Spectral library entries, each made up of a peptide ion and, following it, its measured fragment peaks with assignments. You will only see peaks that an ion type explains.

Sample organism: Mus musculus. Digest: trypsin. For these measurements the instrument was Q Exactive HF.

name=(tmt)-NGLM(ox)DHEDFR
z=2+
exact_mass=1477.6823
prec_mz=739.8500
mz:110.072 ab:20 <immonium H>; mz:112.087 ab:3 <immonium R-NH3>; mz:120.081 ab:7 <immonium F>; mz:157.109 ab:2 <y1-H2O>
mz:158.093 ab:8 <y1-NH3>; mz:175.119 ab:24 <y1>; mz:225.098 ab:2 <internal-DH-CO>; mz:230.170 ab:31 <intact tag>
mz:239.114 ab:2 <internal-HE-CO>; mz:245.077 ab:1 <internal-ED>; mz:249.099 ab:2 <internal-HE-H2O>; mz:253.093 ab:2 <internal-DH>
mz:267.109 ab:5 <internal-HE>; mz:304.177 ab:2 <y2-H2O>; mz:305.161 ab:10 <y2-NH3>; mz:316.218 ab:13 <a1>
mz:322.187 ab:100 <y2>; mz:344.213 ab:11 <b1>; mz:364.124 ab:3 <internal-DHE-H2O>; mz:373.240 ab:3 <a2>
mz:382.137 ab:5 <internal-DHE>; mz:401.235 ab:15 <b2>; mz:420.189 ab:2 <y3-NH3>; mz:437.215 ab:6 <y3>
mz:486.324 ab:15 <a3>; mz:497.164 ab:2 <internal-DHED>; mz:514.319 ab:13 <b3>; mz:529.205 ab:1 <internal-HEDF>
mz:566.258 ab:2 <y4>; mz:597.357 ab:7 <b4-CH4SO>; mz:686.292 ab:3 <y5-NH3>; mz:703.317 ab:35 <y5>
mz:707.849 ab:9 <precursor-CH4SO^2>; mz:712.384 ab:34 <b5-CH4SO>; mz:776.381 ab:2 <b5>; mz:818.346 ab:3 <y6>
mz:849.440 ab:4 <b6-CH4SO>; mz:901.385 ab:2 <y7-CH4SO>; mz:978.490 ab:2 <b7-CH4SO>; mz:1071.490 ab:3 <y9-CH4SO>
mz:1093.514 ab:9 <b8-CH4SO>
Confidence: 0.99

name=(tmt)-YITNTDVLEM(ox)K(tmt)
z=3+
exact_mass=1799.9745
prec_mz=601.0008
mz:102.056 ab:16 <immonium E>; mz:136.076 ab:20 <immonium Y>; mz:230.171 ab:100 <intact tag>; mz:365.239 ab:10 <a1>
mz:376.276 ab:92 <y1>; mz:393.234 ab:43 <b1>; mz:459.314 ab:44 <y2-CH4SO>; mz:478.324 ab:8 <a2>
mz:506.319 ab:40 <b2>; mz:523.311 ab:17 <y2>; mz:588.357 ab:44 <y3-CH4SO>; mz:607.367 ab:29 <b3>
mz:652.355 ab:13 <y3>; mz:693.417 ab:4 <a4>; mz:701.441 ab:20 <y4-CH4SO>; mz:721.410 ab:21 <b4>
mz:765.443 ab:4 <y4>; mz:804.443 ab:3 <b5-H2O>; mz:822.461 ab:5 <b5>; mz:919.470 ab:4 <b6-H2O>
mz:920.462 ab:6 <b6-NH3>; mz:937.485 ab:80 <b6>; mz:1036.556 ab:6 <b7>
Confidence: 0.99